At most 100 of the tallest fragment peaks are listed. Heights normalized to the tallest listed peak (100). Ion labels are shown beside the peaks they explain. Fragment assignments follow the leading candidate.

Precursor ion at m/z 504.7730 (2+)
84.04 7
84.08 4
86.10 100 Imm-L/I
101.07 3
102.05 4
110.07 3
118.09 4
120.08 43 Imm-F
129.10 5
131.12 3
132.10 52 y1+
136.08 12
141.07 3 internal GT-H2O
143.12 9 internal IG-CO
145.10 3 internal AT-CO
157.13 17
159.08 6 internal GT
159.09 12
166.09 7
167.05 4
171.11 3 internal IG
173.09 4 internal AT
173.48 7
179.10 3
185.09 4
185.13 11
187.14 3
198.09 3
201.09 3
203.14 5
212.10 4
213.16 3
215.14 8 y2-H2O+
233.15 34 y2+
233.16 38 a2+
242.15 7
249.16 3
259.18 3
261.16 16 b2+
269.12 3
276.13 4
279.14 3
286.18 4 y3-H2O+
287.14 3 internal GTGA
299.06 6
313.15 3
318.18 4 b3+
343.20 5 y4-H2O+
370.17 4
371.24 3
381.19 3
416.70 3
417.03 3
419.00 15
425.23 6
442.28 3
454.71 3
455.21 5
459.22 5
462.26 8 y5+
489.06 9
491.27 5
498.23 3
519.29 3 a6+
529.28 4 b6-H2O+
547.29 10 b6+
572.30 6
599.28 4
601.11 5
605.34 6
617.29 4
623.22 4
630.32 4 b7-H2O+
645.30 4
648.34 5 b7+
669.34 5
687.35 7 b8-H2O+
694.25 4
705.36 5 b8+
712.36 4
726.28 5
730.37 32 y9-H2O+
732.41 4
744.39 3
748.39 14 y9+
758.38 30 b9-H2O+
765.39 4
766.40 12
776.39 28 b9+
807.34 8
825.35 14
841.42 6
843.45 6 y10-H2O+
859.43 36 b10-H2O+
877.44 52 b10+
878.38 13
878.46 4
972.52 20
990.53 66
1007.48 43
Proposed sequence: FIGTGATGATL
Assignment confidence: 99%
PTMs: none; Elemental formula: C45H73N11O15; Calculated monoisotopic mass: 1007.5288 Da; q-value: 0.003; From protein: Cytochrome c oxidase subunit NDUFA4 (NDUFA4, O00483); Taxon: Homo sapiens; Observed mass: 1007.531 Da; Order taken from the database: F1-I2, T4-A6

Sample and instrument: Source organism: Homo sapiens. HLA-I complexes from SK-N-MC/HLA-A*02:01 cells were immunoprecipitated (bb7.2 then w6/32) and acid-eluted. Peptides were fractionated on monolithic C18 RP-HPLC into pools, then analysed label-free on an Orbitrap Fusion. Conditions of this sample: run type: fraction series; strain: SK-N-MC expressing HLA-A*02:01; material: cells; health: Ewing sarcoma; treatment: untreated; extract: HLA class I peptides (bb7.2 immunoprecipitation); fraction: 9. Which protease was used? None; the peptides were measured undigested. The spectra were recorded on Orbitrap Fusion.